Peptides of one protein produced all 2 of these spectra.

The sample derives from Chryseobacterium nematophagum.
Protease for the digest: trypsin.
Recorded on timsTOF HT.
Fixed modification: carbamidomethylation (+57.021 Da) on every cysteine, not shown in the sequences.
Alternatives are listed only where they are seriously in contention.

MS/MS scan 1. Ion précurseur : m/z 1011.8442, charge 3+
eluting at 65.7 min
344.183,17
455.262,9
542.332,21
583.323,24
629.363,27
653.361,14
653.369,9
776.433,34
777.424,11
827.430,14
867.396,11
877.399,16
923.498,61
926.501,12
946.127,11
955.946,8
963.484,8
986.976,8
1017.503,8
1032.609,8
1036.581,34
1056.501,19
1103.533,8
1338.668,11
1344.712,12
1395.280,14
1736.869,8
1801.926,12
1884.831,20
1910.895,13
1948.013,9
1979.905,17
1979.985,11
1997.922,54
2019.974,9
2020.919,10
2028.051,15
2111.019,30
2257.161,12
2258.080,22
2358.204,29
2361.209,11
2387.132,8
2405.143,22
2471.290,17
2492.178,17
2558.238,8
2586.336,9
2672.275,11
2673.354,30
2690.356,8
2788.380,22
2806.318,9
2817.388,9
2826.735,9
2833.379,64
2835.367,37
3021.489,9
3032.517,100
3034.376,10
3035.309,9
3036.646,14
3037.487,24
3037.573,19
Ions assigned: 542.332 = y5; 629.363 = y6 +S; 776.433 = y7 +F; 923.498 = y8 +F; 1036.581 = y9 +I; 1801.926 = y15; 2257.161 = y19; 2358.204 = y20 +T; 2471.290 = y21 +L; 2586.336 = y22 +D; 2673.354 = y23 +S; 2833.379 = y24 +C; 877.399 = b15^2; 1884.831 = b16 +M; 1997.922 = b17 +L; 2111.019 = b18 +I; 2258.080 = b19 +F; 2405.143 = b20 +F; 2492.178 = b21 +S; 1979.905 = b17-18; 2387.132 = b20-18
Proposed peptides: {"TVCSDLTDINIKDYDMLIFFSPQGIK": "confident"}

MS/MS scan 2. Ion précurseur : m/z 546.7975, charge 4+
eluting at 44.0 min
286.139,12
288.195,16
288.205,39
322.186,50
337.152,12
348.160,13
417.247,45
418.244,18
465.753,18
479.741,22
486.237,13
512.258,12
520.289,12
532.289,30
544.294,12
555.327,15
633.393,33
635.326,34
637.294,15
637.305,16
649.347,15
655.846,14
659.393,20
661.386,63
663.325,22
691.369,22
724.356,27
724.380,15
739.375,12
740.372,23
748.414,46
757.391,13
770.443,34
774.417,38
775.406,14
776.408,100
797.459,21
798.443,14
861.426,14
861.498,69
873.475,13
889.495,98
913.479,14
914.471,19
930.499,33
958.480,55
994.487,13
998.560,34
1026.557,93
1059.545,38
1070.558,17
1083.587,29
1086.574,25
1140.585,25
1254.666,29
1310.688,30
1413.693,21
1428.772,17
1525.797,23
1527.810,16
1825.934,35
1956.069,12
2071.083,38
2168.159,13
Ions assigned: 288.205 = y2 +LR; 417.247 = y3 +E; 659.393 = y5 +NK; 774.417 = y6 +D; 873.475 = y7 +V; 930.499 = y8 +G; 465.753 = y8^2; 1059.545 = y9 +E; 1956.069 = y16; 2071.083 = y17 +D; 532.289 = b4; 776.408 = b6 +PF; 889.495 = b7 +I; 1026.557 = b8 +H; 1254.666 = b10 +VE; 1525.797 = b13 +GVD; 757.391 = y6-17; 913.479 = y8-17; 1140.585 = y10-18; 748.414 = a6; 861.498 = a7; 998.560 = a8; 286.139 = internal VEG
Proposed peptides: {"IDFRPFIHVEGVDNKELR": "confident"}

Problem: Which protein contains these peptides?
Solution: Uroporphyrinogen-III synthase (D1631_02310, A0A3M7TLA0).

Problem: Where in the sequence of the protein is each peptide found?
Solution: IDFRPFIHVEGVDNKELR (30-47), TVCSDLTDINIKDYDMLIFFSPQGIK (162-187).

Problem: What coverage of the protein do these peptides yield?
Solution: Of 246 residues, they cover 44 (18%).